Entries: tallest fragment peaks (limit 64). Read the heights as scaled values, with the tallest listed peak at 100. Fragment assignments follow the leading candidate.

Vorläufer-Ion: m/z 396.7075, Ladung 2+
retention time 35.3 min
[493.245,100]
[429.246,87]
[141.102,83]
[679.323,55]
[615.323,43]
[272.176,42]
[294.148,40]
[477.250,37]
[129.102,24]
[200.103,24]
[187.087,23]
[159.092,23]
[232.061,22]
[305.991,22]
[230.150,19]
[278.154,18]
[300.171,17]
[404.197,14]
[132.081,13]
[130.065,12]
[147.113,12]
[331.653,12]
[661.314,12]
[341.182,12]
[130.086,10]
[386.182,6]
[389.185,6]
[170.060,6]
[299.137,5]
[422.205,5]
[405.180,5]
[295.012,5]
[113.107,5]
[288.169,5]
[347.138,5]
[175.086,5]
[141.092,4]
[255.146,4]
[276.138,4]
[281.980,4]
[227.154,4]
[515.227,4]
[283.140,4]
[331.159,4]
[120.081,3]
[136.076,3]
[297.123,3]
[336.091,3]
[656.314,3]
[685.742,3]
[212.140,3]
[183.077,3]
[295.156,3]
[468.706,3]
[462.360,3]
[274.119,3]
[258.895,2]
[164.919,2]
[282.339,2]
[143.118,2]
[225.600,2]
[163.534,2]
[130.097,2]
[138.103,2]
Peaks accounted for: 147.113 (y(1)) | 294.148 (y(2)) | 422.205 (y(3)) | 493.245 (y(4)) | 679.323 (y(5)) | 300.171 (b(2)) | 129.102 (y(1)-H2O) | 130.086 (y(1)-NH3) | 230.150 (y(2)-CH4SO) | 276.138 (y(2)-H2O) | 404.197 (y(3)-H2O) | 405.180 (y(3)-NH3) | 429.246 (y(4)-CH4SO) | 615.323 (y(5)-CH4SO) | 331.653 (y(5)-NH3^2+) | 272.176 (a(2)) | 347.138 (int(AQM[Oxidation])) | 386.182 (int(WAQ)) | 159.092 (Imm-W)
Proposed peptide: LWAQM[Oxidation]K (prob. 99%)
PTMs: oxidation on M5
Formula: C36H57N9O9S
Calculated mass: 791.4000 Da
Backbone bonds with an ion: 5 of 5
Species: Homo sapiens
Order not shown by the fragments: none

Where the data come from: organism=Homo sapiens. Protease for the digest: trypsin. Note that fragmentation was by HCD.